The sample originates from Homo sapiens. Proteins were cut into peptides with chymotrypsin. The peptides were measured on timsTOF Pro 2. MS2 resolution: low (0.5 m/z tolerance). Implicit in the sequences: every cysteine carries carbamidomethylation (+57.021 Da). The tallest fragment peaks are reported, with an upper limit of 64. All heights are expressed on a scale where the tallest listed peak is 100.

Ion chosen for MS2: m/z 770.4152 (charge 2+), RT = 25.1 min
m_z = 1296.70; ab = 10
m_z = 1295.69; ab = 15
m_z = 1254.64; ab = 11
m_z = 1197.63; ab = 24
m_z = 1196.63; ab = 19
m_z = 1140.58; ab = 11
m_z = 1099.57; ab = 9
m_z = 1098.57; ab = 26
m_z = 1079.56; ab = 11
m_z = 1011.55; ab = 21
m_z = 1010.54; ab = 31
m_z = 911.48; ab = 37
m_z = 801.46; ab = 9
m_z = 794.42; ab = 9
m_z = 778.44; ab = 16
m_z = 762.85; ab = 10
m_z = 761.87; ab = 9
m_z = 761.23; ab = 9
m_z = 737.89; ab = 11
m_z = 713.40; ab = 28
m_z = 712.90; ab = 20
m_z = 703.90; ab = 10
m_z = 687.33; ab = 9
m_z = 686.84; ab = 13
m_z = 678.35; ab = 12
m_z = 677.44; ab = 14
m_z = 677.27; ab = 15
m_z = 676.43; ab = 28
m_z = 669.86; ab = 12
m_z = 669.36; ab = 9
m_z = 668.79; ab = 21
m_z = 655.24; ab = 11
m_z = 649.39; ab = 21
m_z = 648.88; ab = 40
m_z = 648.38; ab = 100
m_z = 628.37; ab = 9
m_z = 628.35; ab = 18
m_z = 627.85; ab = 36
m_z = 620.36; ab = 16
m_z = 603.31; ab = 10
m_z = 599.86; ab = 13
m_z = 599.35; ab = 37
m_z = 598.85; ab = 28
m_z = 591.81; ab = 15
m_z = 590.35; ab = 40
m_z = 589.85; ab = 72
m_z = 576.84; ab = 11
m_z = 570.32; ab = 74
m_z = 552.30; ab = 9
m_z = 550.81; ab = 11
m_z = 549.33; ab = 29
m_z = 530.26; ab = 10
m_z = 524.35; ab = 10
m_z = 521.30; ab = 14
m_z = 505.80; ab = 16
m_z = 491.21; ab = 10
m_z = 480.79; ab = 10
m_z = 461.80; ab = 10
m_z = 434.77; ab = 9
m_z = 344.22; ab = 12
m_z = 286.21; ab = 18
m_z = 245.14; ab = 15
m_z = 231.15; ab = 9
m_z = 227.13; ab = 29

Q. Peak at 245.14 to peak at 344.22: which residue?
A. That is a gap of 99.08, so it matches valine (V) (residue mass 99.07).

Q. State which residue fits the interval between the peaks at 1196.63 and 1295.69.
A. Observed difference: 99.06. Matching residue: valine (V). Residue mass: 99.07.

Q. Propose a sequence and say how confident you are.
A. SVVPSPKVSDTVVEP
Assignment confidence: 99%

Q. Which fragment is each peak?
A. 227.13: y2-H2O | 245.14: y2 | 286.21: b3 | 344.22: y3 | 549.33: b6-H2O | 570.32: y11-H2O++ | 627.85: y12++ | 648.38: b13++ | 794.42: b8 | 1079.56: b11-H2O | 1140.58: y11-NH3 | 1196.63: b12 | 1254.64: y12 | 1295.69: b13 | 1296.70: b13 M+1

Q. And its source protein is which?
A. Tubulin beta-3 chain (TUBB3, Q13509), residues 168 to 182; the same sequence is also encoded elsewhere (other genes: 3).